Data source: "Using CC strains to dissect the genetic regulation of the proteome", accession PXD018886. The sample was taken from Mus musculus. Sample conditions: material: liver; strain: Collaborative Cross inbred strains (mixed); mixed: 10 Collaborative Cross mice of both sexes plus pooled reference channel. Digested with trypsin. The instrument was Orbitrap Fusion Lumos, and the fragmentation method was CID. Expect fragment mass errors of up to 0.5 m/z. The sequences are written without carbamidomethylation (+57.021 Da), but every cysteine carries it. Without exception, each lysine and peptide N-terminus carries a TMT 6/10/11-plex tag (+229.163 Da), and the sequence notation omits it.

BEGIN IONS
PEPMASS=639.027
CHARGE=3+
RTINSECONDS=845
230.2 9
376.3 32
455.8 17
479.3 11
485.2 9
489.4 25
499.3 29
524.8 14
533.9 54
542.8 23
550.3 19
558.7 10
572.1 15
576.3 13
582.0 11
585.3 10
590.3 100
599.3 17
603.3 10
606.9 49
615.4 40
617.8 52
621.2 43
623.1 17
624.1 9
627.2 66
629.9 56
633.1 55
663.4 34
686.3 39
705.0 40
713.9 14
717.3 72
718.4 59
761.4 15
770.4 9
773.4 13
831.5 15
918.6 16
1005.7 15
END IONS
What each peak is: 376.3: y1 +K; 489.4: y2 +I; 590.3: y3 +T; 831.5: y5 +IQ; 918.6: y6 +S; 1005.7: y7 +S; 572.1: y8++ +H; 615.4: y9++ +S; 686.3: b5; 773.4: b6 +S; 455.8: b7++ +H; 499.3: b8++ +S; 542.8: b9++ +S; 599.3: b10++ +I; 663.4: b11++ +Q; 713.9: b12++ +T; 770.4: b13++ +I; 533.9: b9-H2O++; 705.0: b12-H2O++; 761.4: b13-H2O++; 633.1: prec-H2O+++
Putative IDs:
#1 AAAQDSHSSIQTIK: confident
PTMs: only the fixed ones; Chemical formula: C76[13C]8H141N21[15N]2O27; Monoisotopic mass: 1914.0576 Da; From protein: RB1-inducible coiled-coil protein 1 (Rb1cc1, Q9ESK9); Residues: 802-815; Neutral mass: 1914.059 Da; Order not fixed by the main ion series: A1-D5